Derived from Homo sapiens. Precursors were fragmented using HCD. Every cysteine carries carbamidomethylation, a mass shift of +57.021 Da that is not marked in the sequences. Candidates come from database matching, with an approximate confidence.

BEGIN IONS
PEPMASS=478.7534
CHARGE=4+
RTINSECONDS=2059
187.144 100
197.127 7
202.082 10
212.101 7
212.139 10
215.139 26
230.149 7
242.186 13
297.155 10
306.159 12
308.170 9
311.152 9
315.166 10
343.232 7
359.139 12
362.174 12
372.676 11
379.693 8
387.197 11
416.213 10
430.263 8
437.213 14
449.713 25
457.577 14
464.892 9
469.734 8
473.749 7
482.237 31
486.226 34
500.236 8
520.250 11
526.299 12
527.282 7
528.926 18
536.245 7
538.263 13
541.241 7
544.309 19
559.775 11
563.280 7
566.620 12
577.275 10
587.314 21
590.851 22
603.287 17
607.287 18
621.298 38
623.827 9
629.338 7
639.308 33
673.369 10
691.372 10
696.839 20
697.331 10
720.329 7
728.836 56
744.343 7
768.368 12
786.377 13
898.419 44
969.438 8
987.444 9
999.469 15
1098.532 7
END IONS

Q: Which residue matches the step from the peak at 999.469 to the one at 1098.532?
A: Spacing 99.063 -> valine (V), residue mass 99.068.

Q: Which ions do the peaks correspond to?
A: 536.245 = y4; 607.287 = y5 +A; 744.343 = y6 +H; 372.676 = y6(2+); 898.419 = y8 +PG; 449.713 = y8(2+); 999.469 = y9 +T; 500.236 = y9(2+); 1098.532 = y10 +V; 728.836 = y13(2+) +PNM(ox); 486.226 = y13(3+); 528.926 = y14(3+) +K; 566.620 = y15(3+) +L; 215.139 = b2 +TL; 696.839 = y13-CH4SO(2+); 720.329 = y13-NH3(2+); 197.127 = b2-H2O; 187.144 = a2; 212.101 = int. PN; 242.186 = int. LK; 359.139 = int. PNM(ox)

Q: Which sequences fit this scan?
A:
  TLLKPNM(ox)VTPGHACTQK [0.99]

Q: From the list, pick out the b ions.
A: b2.

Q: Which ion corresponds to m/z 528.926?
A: That's y14(3+) at m/z 528.926, in other words the last 14 residues (KPNMVTPGHACTQK), charge 3+.

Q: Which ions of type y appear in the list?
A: y4, y5, y6, y8, y9, y10, y13, y14 and y15.

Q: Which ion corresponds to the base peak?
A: The peak at m/z 187.144 comes from a2, that is, the first 2 residues (TL), charge 1+, minus CO.